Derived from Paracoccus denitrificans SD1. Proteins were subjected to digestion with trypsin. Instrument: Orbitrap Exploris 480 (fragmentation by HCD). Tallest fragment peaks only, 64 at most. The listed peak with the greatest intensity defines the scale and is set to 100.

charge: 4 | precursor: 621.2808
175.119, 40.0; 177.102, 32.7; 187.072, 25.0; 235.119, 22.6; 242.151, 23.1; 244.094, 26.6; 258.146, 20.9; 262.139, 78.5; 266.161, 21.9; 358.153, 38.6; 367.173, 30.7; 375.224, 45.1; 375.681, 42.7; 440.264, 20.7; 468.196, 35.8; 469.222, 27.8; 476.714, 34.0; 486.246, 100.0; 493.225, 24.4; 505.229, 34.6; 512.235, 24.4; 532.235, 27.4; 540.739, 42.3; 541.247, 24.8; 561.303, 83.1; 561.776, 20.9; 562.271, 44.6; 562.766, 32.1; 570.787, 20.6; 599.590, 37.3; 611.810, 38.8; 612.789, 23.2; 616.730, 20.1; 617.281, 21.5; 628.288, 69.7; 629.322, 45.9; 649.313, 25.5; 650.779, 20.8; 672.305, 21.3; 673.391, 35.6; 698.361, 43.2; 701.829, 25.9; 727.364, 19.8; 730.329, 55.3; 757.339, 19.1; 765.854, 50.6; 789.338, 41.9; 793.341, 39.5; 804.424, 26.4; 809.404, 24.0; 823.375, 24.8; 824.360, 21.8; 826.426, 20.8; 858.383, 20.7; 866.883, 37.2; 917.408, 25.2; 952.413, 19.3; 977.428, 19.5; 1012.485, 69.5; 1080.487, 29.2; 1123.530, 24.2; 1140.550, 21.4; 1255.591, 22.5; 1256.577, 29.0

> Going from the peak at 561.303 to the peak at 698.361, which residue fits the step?
The distance between the peaks is 137.058, which fits the residue mass of histidine (H), 137.059.

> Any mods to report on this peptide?
None to report.

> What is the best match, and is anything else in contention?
{"KYGHYTSDAGFDQGEQHWLDK": 0.99}

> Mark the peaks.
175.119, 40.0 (n/a); 177.102, 32.7 (n/a); 187.072, 25.0 (internal DA); 235.119, 22.6 (n/a); 242.151, 23.1 (n/a); 244.094, 26.6 (internal DQ); 258.146, 20.9 (n/a); 262.139, 78.5 (y2); 266.161, 21.9 (n/a); 358.153, 38.6 (internal YGH); 367.173, 30.7 (b6-NH3^2); 375.224, 45.1 (y3); 375.681, 42.7 (b6^2); 440.264, 20.7 (n/a); 468.196, 35.8 (b8-NH3^2); 469.222, 27.8 (b4-NH3); 476.714, 34.0 (b8^2); 486.246, 100.0 (b4); 493.225, 24.4 (n/a); 505.229, 34.6 (n/a); 512.235, 24.4 (b9^2); 532.235, 27.4 (b10-NH3^2); 540.739, 42.3 (b10^2); 541.247, 24.8 (n/a); 561.303, 83.1 (y4); 561.776, 20.9 (y9-H2O^2); 562.271, 44.6 (y9-NH3^2); 562.766, 32.1 (n/a); 570.787, 20.6 (n/a); 599.590, 37.3 (n/a); 611.810, 38.8 (n/a); 612.789, 23.2 (n/a); 616.730, 20.1 (n/a); 617.281, 21.5 (n/a); 628.288, 69.7 (y10^2); 629.322, 45.9 (n/a); 649.313, 25.5 (b5); 650.779, 20.8 (n/a); 672.305, 21.3 (n/a); 673.391, 35.6 (n/a); 698.361, 43.2 (y5); 701.829, 25.9 (y11^2); 727.364, 19.8 (n/a); 730.329, 55.3 (y12^2); 757.339, 19.1 (y13-NH3^2); 765.854, 50.6 (y13^2); 789.338, 41.9 (n/a); 793.341, 39.5 (n/a); 804.424, 26.4 (n/a); 809.404, 24.0 (y6-NH3); 823.375, 24.8 (y14^2); 824.360, 21.8 (n/a); 826.426, 20.8 (y6); 858.383, 20.7 (y15-NH3^2); 866.883, 37.2 (y15^2); 917.408, 25.2 (y16^2); 952.413, 19.3 (b8); 977.428, 19.5 (n/a); 1012.485, 69.5 (y8); 1080.487, 29.2 (b10); 1123.530, 24.2 (y9-NH3); 1140.550, 21.4 (y9); 1255.591, 22.5 (y10); 1256.577, 29.0 (n/a)

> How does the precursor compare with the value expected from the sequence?
Error -1.8 ppm vs. calculated m/z 621.2819.